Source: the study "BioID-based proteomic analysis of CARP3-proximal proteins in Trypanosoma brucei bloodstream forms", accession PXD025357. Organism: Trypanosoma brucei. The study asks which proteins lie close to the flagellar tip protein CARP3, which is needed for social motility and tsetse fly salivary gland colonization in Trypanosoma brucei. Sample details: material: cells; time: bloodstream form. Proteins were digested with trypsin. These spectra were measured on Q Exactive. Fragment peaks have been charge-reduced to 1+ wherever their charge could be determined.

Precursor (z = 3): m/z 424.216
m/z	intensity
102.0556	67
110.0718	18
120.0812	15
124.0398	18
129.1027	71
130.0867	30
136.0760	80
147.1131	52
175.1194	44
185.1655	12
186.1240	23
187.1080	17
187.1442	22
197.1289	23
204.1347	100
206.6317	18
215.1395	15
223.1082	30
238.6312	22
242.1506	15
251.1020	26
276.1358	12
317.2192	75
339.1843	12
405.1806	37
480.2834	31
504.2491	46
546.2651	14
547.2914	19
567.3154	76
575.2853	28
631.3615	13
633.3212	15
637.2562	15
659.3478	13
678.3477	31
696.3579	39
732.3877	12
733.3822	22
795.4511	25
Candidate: M[Oxidation]KEVAESYLGK
Match probability: 0.99
Other possibilities: none in contention
Formula: C55H91N13O19S; Calculated monoisotopic mass: 1269.6275 Da; From protein: Heat shock 70 kDa protein 4 (P11145); Position in protein: 128-138; Precursor neutral mass: 1269.626 Da; Stretches of unproven order: M1-K2
Ion assignments: 102.0556 imm(E) | 129.1027 y1-H2O | 130.0867 y1-NH3 | 136.0760 imm(Y) | 147.1131 y1 | 186.1240 y2-H2O | 187.1080 y2-NH3 | 204.1347 y2 | 223.1082 int SY-CO | 251.1020 int SY | 276.1358 b2 | 317.2192 y3 | 405.1806 b3 | 480.2834 y4 | 504.2491 b4 | 547.2914 a5 | 567.3154 y5 | 575.2853 b5 | 678.3477 y6-H2O | 696.3579 y6